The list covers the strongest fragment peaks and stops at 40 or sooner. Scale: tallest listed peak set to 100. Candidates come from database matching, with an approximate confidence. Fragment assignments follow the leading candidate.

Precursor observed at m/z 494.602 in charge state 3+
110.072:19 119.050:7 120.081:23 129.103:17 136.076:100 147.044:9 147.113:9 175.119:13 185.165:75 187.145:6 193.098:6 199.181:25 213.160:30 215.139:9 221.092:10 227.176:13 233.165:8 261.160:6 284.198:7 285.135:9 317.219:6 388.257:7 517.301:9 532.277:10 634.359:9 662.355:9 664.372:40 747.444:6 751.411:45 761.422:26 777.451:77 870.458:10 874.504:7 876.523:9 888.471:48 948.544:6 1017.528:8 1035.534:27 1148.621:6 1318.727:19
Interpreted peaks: 175.119 y1 +R, 664.372 y5, 751.411 y6 +S, 888.471 y7 +H, 1035.534 y8 +F, 1148.621 y9 +I, 1318.727 y11 +GL, 221.092 b2 +YG, 870.458 y7-H2O, 1017.528 y8-H2O, 193.098 a2, 199.181 internal-LI-CO, 227.176 internal-LI, 233.165 internal-IF-CO, 261.160 internal-IF, 284.198 internal-GLI, 285.135 internal-FH, 110.072 H immonium, 120.081 F immonium, 136.076 Y immonium
Best candidate: YGLIFHSTFIQR
Reliability: 99%
Modified residues: none
Formula: C71H104N18O17
Intensity explained: 56%
Backbone bonds with an ion: 8 of 11
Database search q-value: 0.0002
Neutral mass: 1480.784 Da
Residues whose order the peaks leave open: T8-Q11

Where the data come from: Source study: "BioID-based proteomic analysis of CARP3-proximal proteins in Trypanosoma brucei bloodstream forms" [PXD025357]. The sample was taken from Trypanosoma brucei. Conditions of this sample: material: cells; time: bloodstream form. Protease: trypsin. For these measurements the instrument was Q Exactive. Charge deconvolution was applied to those fragments whose charge was readable.